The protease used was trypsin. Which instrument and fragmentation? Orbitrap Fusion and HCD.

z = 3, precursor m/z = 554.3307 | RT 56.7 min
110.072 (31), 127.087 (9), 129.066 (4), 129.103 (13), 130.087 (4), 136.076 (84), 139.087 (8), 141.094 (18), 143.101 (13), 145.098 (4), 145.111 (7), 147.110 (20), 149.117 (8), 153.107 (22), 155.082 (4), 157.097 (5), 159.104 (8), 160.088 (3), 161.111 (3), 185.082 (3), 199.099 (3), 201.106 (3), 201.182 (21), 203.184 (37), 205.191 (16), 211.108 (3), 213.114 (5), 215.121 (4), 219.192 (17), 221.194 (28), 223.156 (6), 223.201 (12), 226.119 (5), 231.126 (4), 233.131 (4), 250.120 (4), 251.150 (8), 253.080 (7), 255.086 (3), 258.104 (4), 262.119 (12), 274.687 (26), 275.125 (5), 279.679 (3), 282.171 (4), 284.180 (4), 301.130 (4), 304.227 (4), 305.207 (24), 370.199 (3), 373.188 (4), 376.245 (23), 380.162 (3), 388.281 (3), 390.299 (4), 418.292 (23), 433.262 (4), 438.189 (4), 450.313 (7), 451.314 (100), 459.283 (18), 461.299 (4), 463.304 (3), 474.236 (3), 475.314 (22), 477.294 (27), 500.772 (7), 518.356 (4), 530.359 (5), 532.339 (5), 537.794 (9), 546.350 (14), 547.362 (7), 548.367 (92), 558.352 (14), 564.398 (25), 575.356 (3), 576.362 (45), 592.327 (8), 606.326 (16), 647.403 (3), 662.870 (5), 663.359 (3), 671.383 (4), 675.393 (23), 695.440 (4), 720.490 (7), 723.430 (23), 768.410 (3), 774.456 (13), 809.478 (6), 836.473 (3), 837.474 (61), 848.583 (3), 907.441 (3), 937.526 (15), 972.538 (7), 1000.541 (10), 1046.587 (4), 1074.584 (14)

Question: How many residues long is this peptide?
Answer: Residue count: 9.

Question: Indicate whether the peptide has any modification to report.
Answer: Modified: yes (an iTRAQ 8-plex tag on the N-terminus and an iTRAQ 8-plex tag on K9).

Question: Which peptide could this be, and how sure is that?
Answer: [iTRAQ8plex]-ATVFNYLPK[iTRAQ8plex] (very strong, 99%)

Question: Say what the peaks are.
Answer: 136.076 is immonium Y, 262.119 is internal FN, 274.687 is y2(2+), 376.245 is b1, 451.314 is y1, 459.283 is b2-H2O, 477.294 is b2, 530.359 is y2-H2O, 548.367 is y2, 558.352 is b3-H2O, 576.362 is b3, 723.430 is b4, 809.478 is a5, 837.474 is b5, 972.538 is a6, 1000.541 is b6